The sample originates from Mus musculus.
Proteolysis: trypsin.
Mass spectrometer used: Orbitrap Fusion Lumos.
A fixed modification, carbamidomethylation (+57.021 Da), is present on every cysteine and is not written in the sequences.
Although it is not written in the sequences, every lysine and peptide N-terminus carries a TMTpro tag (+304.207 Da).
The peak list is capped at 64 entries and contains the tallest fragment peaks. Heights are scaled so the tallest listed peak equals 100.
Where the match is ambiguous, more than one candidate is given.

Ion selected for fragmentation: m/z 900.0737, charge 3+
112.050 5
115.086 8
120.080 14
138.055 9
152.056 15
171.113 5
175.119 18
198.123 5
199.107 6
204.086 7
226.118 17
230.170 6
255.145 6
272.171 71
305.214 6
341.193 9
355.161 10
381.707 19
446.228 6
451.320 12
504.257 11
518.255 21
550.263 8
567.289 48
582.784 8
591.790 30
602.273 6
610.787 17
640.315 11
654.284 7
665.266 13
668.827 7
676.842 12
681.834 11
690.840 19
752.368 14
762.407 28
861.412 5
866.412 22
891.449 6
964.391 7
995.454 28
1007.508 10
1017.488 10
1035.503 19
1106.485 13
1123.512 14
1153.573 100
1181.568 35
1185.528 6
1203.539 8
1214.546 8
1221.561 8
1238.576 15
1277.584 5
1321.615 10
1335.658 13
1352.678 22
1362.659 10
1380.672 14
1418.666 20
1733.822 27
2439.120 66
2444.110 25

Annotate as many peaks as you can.
mz,ion
175.119,y1 +R
272.171,y2 +P
665.266,y5 +PES(ph)
964.391,y8 +NGQ
762.407,b4
381.707,b4 2+
891.449,b5 +E
446.228,b5 2+
1035.503,b7 +GS
518.255,b7 2+
591.790,b8 2+ +F
640.315,b9 2+ +P
1380.672,b10 +T
690.840,b10 2+
255.145,y2-NH3
341.193,y3-H3PO4
567.289,y5-H3PO4
752.368,y7-H3PO4
866.412,y8-H3PO4
995.454,y9-H3PO4
1123.512,y10-H3PO4
610.787,y11-H3PO4 2+
1321.615,y12-H3PO4
1418.666,y13-H3PO4
582.784,b8-H2O 2+
1362.659,b10-H2O
681.834,b10-H2O 2+
1007.508,a7
1352.678,a10
171.113,internal-PT-CO
198.123,internal-PQ-CO
199.107,internal-PT
226.118,internal-PQ
355.161,internal-PQE
654.284,internal-PQENGQ
120.080,imm F
305.214,intact tag

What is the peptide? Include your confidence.
RGEDEGSFPTPQENGQPES(ph)PR, probability 99%

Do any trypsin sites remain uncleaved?
Number missed: 1, directly after R1.

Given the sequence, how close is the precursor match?
The error is 0.0 ppm relative to the theoretical m/z of 900.0737.

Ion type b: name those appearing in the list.
b4, b5, b7, b8, b9 and b10.

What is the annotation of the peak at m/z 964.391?
Identity of m/z 964.391: y8 - the last 8 residues (NGQPESPR), charge 1+.